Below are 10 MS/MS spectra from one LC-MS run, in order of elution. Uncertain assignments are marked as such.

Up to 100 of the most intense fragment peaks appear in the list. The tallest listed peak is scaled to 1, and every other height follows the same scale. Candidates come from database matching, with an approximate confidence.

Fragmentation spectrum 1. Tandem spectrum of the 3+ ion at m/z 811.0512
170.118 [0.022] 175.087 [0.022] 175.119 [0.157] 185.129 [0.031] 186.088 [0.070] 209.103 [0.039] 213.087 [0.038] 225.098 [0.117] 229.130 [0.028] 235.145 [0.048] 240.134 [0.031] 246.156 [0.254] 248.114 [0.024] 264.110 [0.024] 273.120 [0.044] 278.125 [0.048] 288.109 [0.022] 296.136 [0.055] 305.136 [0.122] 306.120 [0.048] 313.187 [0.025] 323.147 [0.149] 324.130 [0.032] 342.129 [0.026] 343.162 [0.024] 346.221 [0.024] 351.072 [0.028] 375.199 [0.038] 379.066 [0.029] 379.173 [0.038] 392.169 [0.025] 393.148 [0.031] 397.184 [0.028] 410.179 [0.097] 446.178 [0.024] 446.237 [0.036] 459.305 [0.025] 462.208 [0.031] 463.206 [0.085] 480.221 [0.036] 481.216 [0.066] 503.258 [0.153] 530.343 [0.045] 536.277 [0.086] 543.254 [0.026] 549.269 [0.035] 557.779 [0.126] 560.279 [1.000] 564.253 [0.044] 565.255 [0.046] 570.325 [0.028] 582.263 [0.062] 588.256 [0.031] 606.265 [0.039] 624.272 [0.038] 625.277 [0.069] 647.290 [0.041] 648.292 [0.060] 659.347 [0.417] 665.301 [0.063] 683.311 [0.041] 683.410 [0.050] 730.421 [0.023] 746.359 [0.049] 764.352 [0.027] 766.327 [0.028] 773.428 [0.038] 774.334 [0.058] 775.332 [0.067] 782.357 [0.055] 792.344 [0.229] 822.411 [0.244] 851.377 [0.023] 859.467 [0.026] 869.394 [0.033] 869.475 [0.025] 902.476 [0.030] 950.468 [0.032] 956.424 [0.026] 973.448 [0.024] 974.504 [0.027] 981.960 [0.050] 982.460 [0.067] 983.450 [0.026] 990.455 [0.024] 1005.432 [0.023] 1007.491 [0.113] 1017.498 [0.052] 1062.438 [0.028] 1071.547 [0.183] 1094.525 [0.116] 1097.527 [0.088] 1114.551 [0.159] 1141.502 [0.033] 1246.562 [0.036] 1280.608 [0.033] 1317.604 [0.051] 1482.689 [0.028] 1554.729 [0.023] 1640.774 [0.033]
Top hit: AIQKELGEM[Oxidation]DDAPDENEALK[Carbamyl]R
Probability: 40%
Close rivals: nothing close
Ion assignments: 175.119 y1, 346.221 y2, 459.305 y3, 530.343 y4, 773.428 y6, 902.476 y7, 1017.498 y8, 1114.551 y9, 557.779 y9^2+, 185.129 b2, 313.187 b3, 570.325 b5, 683.410 b6, 869.475 b8, 1246.562 b11, 1317.604 b12, 1097.527 y9-17, 549.269 y9-17^2+

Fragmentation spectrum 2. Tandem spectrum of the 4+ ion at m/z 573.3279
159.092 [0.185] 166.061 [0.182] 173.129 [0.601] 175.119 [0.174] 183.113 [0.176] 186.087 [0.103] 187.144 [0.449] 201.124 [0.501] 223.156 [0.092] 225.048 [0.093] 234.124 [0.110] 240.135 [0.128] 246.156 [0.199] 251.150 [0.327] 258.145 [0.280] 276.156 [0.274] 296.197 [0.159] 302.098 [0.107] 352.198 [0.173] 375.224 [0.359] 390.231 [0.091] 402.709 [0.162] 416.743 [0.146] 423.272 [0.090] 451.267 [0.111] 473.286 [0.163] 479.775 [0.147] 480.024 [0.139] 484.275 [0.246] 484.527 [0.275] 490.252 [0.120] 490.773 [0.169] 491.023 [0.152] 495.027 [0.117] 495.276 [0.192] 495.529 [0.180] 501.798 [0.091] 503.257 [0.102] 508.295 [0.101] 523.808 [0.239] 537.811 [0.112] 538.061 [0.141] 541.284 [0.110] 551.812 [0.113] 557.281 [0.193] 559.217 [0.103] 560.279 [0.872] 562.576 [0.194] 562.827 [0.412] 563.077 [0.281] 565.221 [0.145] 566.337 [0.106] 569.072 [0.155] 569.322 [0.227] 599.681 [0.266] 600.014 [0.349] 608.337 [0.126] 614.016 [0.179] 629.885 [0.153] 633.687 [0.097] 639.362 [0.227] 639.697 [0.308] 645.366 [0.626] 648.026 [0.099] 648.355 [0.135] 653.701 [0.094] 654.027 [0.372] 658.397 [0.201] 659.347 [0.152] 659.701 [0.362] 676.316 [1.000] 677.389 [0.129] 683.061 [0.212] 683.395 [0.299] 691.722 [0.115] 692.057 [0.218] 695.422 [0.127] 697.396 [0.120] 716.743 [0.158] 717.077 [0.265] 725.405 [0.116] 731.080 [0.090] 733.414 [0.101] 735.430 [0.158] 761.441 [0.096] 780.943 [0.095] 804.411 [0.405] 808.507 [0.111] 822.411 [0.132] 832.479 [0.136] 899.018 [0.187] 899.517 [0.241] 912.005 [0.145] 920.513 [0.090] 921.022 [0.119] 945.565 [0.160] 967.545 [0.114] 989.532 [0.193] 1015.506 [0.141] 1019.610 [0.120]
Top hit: VTIHTARPGIVIGK[Carbamyl]KGEDVEK
Probability: 85%
Close rivals: nothing close
Mods: carbamylation on K14; Chemical formula: C100H172N30O31
Ion assignments: 276.156 y2, 375.224 y3, 490.252 y4, 676.316 y6, 804.411 y7, 402.709 y7^2+, 920.513 y17^2+, 614.016 y17^3+, 659.701 y18^3+, 495.027 y18^4+, 697.396 y19^3+, 731.080 y20^3+, 201.124 b2, 451.267 b4, 390.231 b7^2+, 523.808 b10^2+, 629.885 b12^2+, 658.397 b13^2+, 639.362 b18^3+, 258.145 y2-18, 1015.506 y9-17, 912.005 y17-17^2+, 183.113 b2-18, 296.197 b3-18, 761.441 b7-18, 735.430 b14-17^2+, 173.129 a2, 423.272 a4, 569.072 prec-17^4+, 302.098 internal GED, 352.198 internal TIH, 495.276 y18^4+ M+1, 495.529 y18^4+ M+2, 569.322 prec-17^4+ M+1, 639.697 b18^3+ M+1, 921.022 y17^2+ M+1

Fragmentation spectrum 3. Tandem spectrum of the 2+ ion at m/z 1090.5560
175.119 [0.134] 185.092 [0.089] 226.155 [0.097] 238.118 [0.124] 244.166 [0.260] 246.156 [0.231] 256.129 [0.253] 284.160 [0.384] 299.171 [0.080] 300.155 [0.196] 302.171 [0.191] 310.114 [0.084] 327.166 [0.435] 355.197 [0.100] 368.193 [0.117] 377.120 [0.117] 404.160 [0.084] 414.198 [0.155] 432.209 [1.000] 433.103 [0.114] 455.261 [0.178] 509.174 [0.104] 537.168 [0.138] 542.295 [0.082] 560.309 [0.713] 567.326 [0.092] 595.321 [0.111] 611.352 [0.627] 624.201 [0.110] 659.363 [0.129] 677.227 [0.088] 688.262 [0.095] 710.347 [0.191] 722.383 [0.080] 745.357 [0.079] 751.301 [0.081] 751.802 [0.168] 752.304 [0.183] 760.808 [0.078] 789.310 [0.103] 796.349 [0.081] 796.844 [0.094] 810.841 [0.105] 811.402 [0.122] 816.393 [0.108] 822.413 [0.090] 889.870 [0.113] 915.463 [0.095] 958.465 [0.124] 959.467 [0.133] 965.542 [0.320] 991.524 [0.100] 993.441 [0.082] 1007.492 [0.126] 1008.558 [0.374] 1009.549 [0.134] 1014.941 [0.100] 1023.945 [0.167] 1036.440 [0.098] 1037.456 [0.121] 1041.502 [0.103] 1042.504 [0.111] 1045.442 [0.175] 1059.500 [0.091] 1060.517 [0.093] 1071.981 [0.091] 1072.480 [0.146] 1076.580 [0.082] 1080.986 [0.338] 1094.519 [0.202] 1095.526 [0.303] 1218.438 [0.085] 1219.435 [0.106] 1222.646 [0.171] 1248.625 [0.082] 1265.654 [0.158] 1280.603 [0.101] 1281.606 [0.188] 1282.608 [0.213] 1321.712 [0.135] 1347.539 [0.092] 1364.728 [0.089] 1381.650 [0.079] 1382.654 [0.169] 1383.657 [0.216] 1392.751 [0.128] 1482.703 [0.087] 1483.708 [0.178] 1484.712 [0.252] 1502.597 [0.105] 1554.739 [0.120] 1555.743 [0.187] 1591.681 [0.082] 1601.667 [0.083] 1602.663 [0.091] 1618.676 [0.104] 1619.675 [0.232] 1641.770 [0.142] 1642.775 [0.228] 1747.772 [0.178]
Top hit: GEILGGM[Oxidation]AAVEQPEK[Carbamyl]PAAQPK
Probability: 40%
Close rivals: nothing close
Ion assignments: 244.166 y2, 611.352 y6, 1008.558 y9, 1265.654 y11, 1364.728 y12, 300.155 b3, 745.357 b8, 816.393 b9, 915.463 b10, 226.155 y2-18, 355.197 y3-17, 991.524 y9-17, 1248.625 y11-17, 1381.650 b14-17

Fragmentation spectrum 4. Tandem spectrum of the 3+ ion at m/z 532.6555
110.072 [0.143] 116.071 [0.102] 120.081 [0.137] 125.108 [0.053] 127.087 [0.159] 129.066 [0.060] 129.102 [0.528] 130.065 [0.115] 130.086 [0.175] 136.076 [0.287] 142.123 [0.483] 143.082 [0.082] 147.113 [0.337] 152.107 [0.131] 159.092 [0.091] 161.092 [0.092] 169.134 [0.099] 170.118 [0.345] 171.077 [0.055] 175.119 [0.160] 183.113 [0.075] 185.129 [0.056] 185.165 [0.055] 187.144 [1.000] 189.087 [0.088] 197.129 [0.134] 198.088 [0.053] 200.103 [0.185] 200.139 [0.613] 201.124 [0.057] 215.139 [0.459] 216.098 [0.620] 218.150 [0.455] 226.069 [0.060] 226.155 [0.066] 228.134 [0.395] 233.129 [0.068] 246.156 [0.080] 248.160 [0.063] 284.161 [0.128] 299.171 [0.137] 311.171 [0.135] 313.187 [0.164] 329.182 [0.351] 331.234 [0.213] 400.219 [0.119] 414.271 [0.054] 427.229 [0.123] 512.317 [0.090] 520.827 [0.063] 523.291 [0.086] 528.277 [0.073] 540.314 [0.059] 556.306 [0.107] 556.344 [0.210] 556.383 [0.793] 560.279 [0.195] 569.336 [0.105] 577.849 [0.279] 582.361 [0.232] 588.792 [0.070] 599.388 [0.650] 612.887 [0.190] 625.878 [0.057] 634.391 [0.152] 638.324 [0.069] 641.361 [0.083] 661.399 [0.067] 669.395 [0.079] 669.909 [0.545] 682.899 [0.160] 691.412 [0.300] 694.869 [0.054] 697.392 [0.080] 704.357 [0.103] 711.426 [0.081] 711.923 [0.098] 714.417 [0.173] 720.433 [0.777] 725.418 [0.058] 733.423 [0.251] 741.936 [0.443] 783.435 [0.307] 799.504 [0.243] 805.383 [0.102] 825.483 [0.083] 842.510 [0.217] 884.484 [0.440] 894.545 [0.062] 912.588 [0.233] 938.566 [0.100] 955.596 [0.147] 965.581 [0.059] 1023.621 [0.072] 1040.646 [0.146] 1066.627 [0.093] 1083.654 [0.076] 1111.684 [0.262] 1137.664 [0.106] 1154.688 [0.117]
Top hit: ITNLAQLKDPK[Carbamyl]IAK
Probability: 85%
Close rivals: nothing close
Mods: carbamylation on K11; Chemical formula: C71H126N20O21
Ion assignments: 147.113 y1, 218.150 y2, 331.234 y3, 599.388 y5, 714.417 y6, 842.510 y7, 955.596 y8, 1083.654 y9, 1154.688 y10, 577.849 y10^2+, 634.391 y11^2+, 691.412 y12^2+, 741.936 y13^2+, 215.139 b2, 329.182 b3, 641.361 b6, 129.102 y1-18, 130.086 y1-17, 200.139 y2-18, 201.124 y2-17, 582.361 y5-17, 697.392 y6-17, 825.483 y7-17, 938.566 y8-17, 1066.627 y9-17, 1137.664 y10-17, 569.336 y10-17^2+, 625.878 y11-17^2+, 682.899 y12-17^2+, 733.423 y13-17^2+, 197.129 b2-18, 311.171 b3-18, 187.144 a2, 299.171 internal NLA, 313.187 internal LAQ, 400.219 internal TNLA, 427.229 internal NLAQ

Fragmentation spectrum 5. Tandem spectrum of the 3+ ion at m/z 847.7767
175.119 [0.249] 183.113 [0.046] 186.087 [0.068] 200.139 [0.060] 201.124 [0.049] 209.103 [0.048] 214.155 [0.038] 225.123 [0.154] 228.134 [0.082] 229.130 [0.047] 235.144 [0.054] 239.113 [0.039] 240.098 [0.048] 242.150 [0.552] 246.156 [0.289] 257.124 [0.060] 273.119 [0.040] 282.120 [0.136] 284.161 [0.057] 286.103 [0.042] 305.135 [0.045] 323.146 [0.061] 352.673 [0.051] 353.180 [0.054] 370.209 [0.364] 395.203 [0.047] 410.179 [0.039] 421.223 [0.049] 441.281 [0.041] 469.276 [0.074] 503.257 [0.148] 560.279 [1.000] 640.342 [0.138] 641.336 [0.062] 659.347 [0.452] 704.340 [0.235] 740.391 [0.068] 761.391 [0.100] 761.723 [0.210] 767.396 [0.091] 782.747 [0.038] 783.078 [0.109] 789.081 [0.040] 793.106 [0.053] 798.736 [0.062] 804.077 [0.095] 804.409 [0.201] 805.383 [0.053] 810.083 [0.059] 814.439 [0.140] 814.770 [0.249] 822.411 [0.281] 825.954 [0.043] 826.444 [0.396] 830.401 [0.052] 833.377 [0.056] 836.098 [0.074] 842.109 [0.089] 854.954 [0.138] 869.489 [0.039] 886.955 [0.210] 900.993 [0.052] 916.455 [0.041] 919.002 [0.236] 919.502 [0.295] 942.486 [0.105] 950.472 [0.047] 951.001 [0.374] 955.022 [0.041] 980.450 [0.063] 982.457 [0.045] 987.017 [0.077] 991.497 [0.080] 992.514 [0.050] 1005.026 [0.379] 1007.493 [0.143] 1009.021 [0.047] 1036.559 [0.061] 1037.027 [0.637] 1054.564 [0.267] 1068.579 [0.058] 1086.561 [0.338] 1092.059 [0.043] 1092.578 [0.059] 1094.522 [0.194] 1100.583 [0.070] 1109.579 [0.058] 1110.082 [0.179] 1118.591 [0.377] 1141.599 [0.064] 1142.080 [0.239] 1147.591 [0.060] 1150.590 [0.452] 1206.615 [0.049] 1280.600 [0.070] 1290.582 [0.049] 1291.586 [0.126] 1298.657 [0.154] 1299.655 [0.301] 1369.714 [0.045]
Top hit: LQQVGDKPRPK[Succinyl]TLFEPGEM[Oxidation]VR
Probability: 80%
Close rivals: nothing close
Ion assignments: 175.119 y1, 421.223 y3, 704.340 y6, 352.673 y6^2+, 833.377 y7, 980.450 y8, 886.955 y14^2+, 951.001 y15^2+, 1037.027 y17^2+, 1086.561 y18^2+, 1150.590 y19^2+, 767.396 y19^3+, 810.083 y20^3+, 242.150 b2, 370.209 b3, 469.276 b4, 919.502 b15^2+, 640.342 y6-64, 916.455 y8-64, 854.954 y14-64^2+, 919.002 y15-64^2+, 942.486 y15-17^2+, 1005.026 y17-64^2+, 1054.564 y18-64^2+, 1118.591 y19-64^2+, 1142.080 y19-17^2+, 225.123 b2-17, 353.180 b3-17, 214.155 a2, 441.281 a4, 826.444 prec-64^3+

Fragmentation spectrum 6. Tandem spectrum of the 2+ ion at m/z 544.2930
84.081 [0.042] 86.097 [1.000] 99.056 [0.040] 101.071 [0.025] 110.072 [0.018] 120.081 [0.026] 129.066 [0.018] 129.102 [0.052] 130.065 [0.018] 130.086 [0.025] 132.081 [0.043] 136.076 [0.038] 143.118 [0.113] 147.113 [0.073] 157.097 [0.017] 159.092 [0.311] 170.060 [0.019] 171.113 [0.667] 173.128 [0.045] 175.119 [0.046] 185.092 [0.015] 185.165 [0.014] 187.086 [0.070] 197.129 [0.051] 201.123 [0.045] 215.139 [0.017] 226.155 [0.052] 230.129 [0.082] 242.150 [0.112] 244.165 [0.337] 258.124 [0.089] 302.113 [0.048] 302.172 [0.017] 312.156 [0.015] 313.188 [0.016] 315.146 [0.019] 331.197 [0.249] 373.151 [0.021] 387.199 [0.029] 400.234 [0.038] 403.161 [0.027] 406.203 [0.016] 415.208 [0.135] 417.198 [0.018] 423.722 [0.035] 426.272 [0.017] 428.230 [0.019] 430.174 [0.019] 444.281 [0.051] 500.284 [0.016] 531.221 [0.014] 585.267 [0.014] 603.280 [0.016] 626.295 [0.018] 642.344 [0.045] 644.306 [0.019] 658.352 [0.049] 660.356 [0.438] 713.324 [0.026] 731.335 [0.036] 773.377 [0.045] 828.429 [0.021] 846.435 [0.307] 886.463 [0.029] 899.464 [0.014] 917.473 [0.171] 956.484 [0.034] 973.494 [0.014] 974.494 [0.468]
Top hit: no peptide assigned

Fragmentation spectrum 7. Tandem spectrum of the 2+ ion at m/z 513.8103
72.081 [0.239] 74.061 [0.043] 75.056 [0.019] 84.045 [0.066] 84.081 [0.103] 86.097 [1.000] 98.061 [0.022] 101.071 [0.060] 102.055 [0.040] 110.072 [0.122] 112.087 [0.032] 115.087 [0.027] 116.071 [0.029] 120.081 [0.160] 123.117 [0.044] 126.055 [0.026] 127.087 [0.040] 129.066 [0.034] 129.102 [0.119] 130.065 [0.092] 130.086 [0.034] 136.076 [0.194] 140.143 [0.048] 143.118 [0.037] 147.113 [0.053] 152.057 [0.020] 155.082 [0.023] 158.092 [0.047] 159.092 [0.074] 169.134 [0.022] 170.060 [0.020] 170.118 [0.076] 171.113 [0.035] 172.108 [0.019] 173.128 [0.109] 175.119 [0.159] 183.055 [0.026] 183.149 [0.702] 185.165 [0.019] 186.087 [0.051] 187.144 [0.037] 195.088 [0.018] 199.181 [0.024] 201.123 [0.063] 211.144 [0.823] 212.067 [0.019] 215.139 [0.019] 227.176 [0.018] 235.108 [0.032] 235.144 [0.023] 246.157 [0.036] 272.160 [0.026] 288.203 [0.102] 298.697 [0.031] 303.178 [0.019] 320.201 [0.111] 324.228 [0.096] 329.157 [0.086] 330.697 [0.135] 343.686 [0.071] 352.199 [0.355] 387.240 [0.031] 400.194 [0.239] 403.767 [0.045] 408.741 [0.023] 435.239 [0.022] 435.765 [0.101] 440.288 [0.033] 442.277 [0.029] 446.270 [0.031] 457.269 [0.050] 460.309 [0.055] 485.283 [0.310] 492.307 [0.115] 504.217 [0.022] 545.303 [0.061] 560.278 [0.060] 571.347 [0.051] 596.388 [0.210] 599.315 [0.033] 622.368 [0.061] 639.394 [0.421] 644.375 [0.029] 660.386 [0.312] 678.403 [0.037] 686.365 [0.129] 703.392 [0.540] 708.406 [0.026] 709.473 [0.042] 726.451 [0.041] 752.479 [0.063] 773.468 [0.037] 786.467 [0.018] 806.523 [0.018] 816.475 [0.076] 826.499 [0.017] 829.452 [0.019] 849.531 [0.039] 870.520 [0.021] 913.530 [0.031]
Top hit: LPIPK[Carbamyl]LM[Oxidation]R
Probability: 90%
Close rivals: nothing close
Mods: carbamylation on K5 and oxidation on M7; Chemical formula: C46H83N13O11S
Ion assignments: 175.119 y1, 435.239 y3, 703.392 y5, 352.199 y5^2+, 816.475 y6, 408.741 y6^2+, 913.530 y7, 457.269 y7^2+, 211.144 b2, 324.228 b3, 158.092 y1-17, 639.394 y5-64, 686.365 y5-17, 320.201 y5-64^2+, 343.686 y5-17^2+, 752.479 y6-64, 849.531 y7-64, 183.149 a2, 86.097 imm(L/I), 112.087 imm(R-17)

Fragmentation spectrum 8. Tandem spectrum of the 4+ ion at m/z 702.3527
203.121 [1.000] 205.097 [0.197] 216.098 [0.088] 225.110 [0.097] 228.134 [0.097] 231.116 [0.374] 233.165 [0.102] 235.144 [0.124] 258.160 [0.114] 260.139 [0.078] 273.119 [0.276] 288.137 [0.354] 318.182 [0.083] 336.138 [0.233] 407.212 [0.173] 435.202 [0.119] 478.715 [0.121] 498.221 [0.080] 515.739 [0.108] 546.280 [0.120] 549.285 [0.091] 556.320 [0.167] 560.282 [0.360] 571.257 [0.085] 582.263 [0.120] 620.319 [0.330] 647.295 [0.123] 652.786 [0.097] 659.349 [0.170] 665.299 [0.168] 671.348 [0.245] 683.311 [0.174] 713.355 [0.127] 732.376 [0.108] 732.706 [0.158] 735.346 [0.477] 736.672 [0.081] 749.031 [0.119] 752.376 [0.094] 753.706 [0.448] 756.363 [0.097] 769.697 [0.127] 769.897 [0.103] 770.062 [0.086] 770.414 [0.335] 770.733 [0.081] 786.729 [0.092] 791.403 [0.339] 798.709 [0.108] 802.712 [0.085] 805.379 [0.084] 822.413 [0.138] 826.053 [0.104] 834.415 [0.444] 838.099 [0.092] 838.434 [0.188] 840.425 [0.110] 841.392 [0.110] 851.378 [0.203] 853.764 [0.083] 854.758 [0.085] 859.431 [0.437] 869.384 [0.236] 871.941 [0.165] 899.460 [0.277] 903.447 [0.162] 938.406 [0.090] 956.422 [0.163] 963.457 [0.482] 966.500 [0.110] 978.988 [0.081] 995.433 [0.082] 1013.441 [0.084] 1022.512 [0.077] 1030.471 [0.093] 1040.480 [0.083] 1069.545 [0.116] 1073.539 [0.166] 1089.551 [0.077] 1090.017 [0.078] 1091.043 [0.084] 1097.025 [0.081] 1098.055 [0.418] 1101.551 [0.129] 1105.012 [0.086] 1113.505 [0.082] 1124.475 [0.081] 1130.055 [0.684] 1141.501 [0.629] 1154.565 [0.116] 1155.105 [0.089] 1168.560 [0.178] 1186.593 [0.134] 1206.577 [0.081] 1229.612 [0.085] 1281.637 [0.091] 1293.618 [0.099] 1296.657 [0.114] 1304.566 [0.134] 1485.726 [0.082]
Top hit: no confident match

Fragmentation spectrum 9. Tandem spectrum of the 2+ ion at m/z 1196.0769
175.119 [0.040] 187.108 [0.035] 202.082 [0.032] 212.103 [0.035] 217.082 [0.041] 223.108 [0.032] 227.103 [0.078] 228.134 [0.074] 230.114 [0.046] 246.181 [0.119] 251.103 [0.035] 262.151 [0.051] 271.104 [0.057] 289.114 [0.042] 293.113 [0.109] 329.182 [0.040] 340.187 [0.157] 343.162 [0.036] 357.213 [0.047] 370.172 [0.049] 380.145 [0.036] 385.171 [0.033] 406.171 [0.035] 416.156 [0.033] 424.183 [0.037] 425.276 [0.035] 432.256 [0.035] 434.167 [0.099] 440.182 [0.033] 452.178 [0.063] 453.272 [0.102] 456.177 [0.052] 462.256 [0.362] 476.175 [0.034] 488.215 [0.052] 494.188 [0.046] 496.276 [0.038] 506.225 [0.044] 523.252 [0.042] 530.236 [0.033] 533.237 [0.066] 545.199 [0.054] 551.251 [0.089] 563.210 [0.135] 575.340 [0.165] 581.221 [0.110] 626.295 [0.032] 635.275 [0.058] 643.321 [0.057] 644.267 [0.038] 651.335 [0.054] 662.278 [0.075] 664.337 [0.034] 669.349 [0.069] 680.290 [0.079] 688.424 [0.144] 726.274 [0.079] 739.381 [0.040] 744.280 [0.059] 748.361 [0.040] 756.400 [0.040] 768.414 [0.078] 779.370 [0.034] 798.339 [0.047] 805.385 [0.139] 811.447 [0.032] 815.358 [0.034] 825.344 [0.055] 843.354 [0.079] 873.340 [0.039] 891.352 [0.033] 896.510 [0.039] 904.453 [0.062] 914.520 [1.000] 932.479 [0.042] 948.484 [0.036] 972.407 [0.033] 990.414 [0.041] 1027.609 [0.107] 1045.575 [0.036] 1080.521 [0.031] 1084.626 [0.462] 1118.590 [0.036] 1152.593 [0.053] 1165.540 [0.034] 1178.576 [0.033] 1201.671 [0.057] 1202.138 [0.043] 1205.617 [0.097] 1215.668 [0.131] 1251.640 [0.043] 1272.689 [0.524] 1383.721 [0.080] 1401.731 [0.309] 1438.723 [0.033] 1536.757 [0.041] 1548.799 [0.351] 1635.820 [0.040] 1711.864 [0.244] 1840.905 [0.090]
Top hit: no reliable match

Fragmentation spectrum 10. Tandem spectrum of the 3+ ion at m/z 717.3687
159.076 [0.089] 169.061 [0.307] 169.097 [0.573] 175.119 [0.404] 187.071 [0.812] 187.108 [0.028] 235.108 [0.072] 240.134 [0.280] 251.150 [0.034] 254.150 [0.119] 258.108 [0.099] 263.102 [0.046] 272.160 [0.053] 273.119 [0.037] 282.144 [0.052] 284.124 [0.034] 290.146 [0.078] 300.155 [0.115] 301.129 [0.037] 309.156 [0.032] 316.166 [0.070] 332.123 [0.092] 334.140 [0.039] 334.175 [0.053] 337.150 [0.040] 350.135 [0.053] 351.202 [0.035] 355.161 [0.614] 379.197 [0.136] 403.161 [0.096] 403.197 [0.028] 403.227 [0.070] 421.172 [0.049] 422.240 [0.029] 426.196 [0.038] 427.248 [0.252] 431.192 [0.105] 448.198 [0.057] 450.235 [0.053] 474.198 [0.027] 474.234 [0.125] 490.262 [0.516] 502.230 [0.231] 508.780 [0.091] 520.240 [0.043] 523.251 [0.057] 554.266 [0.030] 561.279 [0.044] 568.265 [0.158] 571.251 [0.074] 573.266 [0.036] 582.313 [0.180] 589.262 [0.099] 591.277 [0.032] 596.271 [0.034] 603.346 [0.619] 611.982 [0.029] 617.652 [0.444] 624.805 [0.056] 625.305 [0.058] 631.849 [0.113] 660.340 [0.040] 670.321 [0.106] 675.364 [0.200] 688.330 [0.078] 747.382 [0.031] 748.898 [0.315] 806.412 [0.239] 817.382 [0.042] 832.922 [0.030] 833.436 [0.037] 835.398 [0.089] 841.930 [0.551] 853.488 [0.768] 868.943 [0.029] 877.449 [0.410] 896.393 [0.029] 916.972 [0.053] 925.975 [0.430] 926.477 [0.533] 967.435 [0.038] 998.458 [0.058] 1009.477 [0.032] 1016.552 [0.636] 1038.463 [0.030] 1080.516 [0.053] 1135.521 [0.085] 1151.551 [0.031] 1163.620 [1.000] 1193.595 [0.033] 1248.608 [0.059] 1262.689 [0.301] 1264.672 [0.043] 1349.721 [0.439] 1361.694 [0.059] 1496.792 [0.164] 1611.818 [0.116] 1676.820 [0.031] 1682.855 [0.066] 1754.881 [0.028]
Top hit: unassigned

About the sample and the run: The protease here was trypsin. Spectra from Q Exactive HF, fragmentation method HCD.